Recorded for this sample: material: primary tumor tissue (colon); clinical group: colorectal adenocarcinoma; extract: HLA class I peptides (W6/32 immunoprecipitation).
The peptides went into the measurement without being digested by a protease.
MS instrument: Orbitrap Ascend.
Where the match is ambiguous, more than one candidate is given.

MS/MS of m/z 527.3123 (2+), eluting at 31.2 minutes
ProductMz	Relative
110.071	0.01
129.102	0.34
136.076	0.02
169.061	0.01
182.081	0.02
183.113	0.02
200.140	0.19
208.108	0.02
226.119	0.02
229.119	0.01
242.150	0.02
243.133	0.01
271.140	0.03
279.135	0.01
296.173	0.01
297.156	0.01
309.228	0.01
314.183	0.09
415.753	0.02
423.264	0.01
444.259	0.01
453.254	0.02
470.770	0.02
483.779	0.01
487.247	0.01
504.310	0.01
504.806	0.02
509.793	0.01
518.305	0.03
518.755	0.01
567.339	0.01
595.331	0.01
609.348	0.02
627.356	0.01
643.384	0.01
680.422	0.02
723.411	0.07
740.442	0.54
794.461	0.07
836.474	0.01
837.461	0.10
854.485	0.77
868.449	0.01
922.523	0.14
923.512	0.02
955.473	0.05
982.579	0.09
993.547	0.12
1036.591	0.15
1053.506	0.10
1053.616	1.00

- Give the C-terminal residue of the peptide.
  The residue is leucine or isoleucine (L/I).

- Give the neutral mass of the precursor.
  The expression (m/z − 1.00728) × 2 evaluates to 1052.610 Da.

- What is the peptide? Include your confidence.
  1) AKNPRINQL, almost certain

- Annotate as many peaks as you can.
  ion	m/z
y5	643.384
y6	740.442
y7	854.485
y8	982.579
b2	200.140
b3	314.183
b5	567.339
b6	680.422
b7	794.461
b8	922.523
y2-H2O	242.150
y2-NH3	243.133
y6-NH3	723.411
y7-NH3	837.461
b2-NH3	183.113
b3-H2O	296.173
b3-NH3	297.156
b8-NH3^2	453.254
prec-H2O^2	518.305
prec	1053.616
internal PRINQ	609.348

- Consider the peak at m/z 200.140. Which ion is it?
  The ion observed at m/z 200.140 is b2. It represents the first 2 residues (AK), charge 1+.

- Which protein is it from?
  Microtubule-actin cross-linking factor 1, isoforms 6/7 (MACF1, O94854), residues 3111 to 3119.

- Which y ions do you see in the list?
  y5, y6, y7 and y8.

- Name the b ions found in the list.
  b2, b3, b5, b6, b7 and b8.